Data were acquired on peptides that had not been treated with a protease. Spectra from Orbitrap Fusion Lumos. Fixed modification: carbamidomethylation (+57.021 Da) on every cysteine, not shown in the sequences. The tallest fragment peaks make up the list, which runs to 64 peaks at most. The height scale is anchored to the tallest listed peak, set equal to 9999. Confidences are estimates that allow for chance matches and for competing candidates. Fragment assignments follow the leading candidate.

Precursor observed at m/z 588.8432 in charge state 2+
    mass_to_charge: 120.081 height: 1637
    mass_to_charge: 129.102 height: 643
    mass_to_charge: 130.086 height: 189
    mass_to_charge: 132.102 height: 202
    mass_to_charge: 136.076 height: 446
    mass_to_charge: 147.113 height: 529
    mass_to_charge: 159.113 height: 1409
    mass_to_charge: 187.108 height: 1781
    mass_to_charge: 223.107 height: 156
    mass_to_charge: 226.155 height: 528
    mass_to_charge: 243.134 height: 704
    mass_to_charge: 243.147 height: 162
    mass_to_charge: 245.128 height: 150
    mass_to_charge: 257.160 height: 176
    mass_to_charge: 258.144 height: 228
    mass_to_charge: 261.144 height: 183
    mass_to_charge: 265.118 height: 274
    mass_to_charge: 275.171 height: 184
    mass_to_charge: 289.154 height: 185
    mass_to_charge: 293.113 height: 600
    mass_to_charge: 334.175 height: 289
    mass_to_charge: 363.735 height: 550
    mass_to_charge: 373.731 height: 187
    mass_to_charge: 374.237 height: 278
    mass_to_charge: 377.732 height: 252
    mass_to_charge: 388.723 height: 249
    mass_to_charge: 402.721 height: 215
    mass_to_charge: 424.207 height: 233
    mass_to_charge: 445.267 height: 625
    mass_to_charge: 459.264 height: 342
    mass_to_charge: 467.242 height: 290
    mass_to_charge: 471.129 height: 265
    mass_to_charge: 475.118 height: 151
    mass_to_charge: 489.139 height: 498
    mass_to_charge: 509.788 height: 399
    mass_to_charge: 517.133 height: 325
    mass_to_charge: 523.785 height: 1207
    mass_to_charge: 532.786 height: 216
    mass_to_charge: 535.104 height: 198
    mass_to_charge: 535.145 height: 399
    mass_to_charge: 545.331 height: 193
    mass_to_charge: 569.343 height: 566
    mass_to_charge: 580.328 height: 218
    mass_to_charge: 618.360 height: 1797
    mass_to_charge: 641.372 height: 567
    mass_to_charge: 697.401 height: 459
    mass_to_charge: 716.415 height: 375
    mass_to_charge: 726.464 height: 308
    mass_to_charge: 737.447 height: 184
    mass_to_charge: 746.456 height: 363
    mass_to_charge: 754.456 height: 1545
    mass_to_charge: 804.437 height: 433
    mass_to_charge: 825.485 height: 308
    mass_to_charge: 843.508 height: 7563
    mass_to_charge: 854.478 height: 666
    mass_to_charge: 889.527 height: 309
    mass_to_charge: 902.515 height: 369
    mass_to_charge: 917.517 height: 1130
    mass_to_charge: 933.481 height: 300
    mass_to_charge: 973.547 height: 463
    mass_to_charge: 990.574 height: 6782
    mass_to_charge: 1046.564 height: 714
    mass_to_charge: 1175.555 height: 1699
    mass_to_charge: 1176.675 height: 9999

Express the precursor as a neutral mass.
It comes to 1175.672 Da, via (m/z − 1.00728) × 2.

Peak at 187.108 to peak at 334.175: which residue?
For a gap of 147.067, the match is phenylalanine (F), with residue mass 147.068.

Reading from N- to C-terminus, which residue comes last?
The residue is lysine (K).

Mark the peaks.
[(147.113, "y1+ +K"), (275.171, "y2+ +Q"), (374.237, "y3+ +V"), (618.360, "y5+ +PF"), (746.456, "y6+ +K"), (373.731, "y6++"), (843.508, "y7+ +P"), (990.574, "y8+ +F"), (545.331, "y9++ +V"), (187.108, "b2+ +SV"), (334.175, "b3+ +F"), (902.515, "b8+"), (129.102, "y1-H2O+"), (130.086, "y1-NH3+"), (257.160, "y2-H2O+"), (258.144, "y2-NH3+"), (973.547, "y8-NH3+"), (159.113, "a2+"), (580.328, "parent-NH3++"), (1176.675, "parent+"), (226.155, "internal-PK"), (245.128, "internal-FP"), (569.343, "internal-PKPFV"), (697.401, "internal-PKPFVQ"), (120.081, "immonium F")]

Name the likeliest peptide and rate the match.
SVFPKPFVQK
Posterior probability: 99%

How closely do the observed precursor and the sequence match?
Theoretical m/z = 588.8424, thus error = +1.3 ppm.

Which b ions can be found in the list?
b2, b3 and b8.